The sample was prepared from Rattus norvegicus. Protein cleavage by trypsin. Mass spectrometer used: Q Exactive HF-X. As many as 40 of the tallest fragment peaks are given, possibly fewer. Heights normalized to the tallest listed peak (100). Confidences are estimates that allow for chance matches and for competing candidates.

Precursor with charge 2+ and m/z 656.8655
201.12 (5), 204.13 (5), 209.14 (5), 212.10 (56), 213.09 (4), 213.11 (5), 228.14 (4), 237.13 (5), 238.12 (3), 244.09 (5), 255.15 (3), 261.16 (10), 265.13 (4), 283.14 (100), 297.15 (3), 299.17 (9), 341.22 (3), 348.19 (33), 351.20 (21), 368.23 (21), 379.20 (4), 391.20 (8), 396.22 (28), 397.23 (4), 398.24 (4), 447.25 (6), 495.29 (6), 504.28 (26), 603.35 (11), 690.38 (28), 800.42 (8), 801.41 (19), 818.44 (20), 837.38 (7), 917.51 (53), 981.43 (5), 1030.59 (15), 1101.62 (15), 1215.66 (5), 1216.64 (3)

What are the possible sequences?
PNAIVQSVGVSGGK (near certain)

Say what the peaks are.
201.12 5 unassigned
204.13 5 unassigned
209.14 5 unassigned
212.10 56 b2
213.09 4 unassigned
213.11 5 unassigned
228.14 4 unassigned
237.13 5 unassigned
238.12 3 unassigned
244.09 5 unassigned
255.15 3 a3
261.16 10 y3
265.13 4 b3-H2O
283.14 100 b3
297.15 3 unassigned
299.17 9 internal NAI
341.22 3 internal IVQ
348.19 33 y4
351.20 21 unassigned
368.23 21 a4
379.20 4 b4-NH3
391.20 8 unassigned
396.22 28 b4
397.23 4 unassigned
398.24 4 internal NAIV
447.25 6 y5
495.29 6 b5
504.28 26 y6
603.35 11 y7
690.38 28 y8
800.42 8 y9-H2O
801.41 19 y9-NH3
818.44 20 y9
837.38 7 unassigned
917.51 53 y10
981.43 5 unassigned
1030.59 15 y11
1101.62 15 y12
1215.66 5 y13
1216.64 3 unassigned

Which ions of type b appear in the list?
b2, b3, b4 and b5.

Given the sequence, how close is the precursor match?
Theoretical m/z 656.8646; mass error +1.4 ppm.

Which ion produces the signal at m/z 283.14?
The ion b3 accounts for m/z 283.14: the first 3 residues (PNA), charge 1+.